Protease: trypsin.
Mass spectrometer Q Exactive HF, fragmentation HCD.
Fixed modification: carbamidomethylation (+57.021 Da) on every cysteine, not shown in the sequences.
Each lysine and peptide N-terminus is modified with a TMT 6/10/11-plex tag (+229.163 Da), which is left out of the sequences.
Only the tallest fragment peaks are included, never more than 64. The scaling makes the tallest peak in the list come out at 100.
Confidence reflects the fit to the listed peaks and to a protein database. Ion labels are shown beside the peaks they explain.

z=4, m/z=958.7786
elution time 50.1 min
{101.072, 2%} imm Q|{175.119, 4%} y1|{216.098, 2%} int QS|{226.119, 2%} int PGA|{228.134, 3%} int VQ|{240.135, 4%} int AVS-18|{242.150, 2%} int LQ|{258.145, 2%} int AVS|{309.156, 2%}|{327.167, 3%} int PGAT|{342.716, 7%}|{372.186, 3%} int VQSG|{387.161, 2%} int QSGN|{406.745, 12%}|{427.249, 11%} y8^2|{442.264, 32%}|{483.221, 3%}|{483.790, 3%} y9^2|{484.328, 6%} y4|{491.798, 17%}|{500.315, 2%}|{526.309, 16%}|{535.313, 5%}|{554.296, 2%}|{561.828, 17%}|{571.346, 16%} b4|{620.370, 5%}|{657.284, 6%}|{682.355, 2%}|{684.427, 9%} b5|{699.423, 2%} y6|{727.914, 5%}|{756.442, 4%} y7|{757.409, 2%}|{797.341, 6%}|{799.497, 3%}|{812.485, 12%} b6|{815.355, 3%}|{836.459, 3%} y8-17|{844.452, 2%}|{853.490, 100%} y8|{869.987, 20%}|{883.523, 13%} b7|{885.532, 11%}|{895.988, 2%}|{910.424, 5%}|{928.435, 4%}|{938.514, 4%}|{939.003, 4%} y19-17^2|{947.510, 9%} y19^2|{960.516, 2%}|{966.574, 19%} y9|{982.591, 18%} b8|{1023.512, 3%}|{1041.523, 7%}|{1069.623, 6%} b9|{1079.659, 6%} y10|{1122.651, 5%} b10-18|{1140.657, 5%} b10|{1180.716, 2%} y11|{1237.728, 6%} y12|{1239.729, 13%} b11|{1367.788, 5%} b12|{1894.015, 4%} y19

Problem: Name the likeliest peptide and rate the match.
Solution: {"AQAALQAVSAVQSGNLSLPGATSNEGTLLPGQSPVLR": 0.99}

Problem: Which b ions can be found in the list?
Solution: b4, b5, b6, b7, b8, b9, b10, b11 and b12.

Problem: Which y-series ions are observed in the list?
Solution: y1, y4, y6, y7, y8, y9, y10, y11, y12 and y19.

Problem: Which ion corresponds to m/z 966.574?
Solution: The ion at m/z 966.574 is y9, corresponding to the last 9 residues (LPGQSPVLR), charge 1+.

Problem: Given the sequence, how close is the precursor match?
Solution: Expected m/z 958.7746; deviation +4.2 ppm.